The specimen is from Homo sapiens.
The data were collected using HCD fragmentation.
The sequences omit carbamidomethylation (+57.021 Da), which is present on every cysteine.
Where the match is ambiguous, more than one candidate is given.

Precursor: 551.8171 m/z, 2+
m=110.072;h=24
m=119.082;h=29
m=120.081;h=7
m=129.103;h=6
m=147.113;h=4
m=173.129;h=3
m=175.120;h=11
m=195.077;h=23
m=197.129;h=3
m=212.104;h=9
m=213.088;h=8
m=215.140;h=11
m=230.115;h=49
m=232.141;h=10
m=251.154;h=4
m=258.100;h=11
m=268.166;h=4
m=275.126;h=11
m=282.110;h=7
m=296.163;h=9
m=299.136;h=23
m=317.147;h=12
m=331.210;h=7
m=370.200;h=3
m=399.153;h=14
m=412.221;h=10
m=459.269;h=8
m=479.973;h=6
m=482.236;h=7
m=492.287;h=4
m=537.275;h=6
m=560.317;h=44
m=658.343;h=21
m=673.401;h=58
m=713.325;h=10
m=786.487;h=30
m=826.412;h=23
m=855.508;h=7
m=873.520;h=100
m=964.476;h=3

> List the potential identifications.
* TQSILTQVGR | confident

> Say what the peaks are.
mz,ion
873.520,y8
673.401,y6
230.115,b2
560.317,y5
786.487,y7
299.136,b3-H2O
317.147,b3
215.140,internal LT
175.120,y1
232.141,y2
412.221,b4-H2O
212.104,b2-H2O
459.269,y4
213.088,b2-NH3
855.508,y8-H2O
331.210,y3
492.287,y9-H2O(2+)
197.129,internal LT-H2O

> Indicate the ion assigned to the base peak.
Ion y8 is the peak at m/z 873.520: the last 8 residues (SILTQVGR), charge 1+.